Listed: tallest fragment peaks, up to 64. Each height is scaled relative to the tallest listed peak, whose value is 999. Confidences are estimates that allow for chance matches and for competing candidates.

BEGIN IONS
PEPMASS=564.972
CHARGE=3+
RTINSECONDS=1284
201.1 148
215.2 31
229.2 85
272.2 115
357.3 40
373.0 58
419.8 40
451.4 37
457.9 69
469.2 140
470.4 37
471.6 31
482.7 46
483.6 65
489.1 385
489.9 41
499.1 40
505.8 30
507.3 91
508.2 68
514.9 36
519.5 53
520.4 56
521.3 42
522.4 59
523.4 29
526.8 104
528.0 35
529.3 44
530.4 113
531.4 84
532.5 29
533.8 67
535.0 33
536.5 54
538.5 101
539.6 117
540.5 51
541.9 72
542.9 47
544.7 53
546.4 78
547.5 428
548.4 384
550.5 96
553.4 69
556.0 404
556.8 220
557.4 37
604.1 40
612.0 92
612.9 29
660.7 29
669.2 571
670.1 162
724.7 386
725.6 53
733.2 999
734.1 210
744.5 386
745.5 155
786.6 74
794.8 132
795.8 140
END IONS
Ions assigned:
m/z 201.1: a2
m/z 229.2: b2
m/z 357.3: b3
m/z 469.2: y4
m/z 470.4: y4 isotope
m/z 489.1: y13+++
m/z 526.8: y14+++
m/z 547.5: y10++
m/z 612.0: y11++
m/z 669.2: y12++
m/z 733.2: y13++
Leading candidate: DIQNQQQVQAAPPKK, firm
Chemical formula: C72H121N23O24
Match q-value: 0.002
Protein match: Zinc-ribbon domain-containing protein (SAMN02745229_02999, A0A1M6AQR2)
Protein's organism: Butyrivibrio fibrisolvens
Order not fixed by the main ion series: Q6-A11, P12-K15

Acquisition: Proteins were subjected to digestion with trypsin. MS/MS fragmentation: CID. The fragment scans are low resolution (about ±0.5 m/z).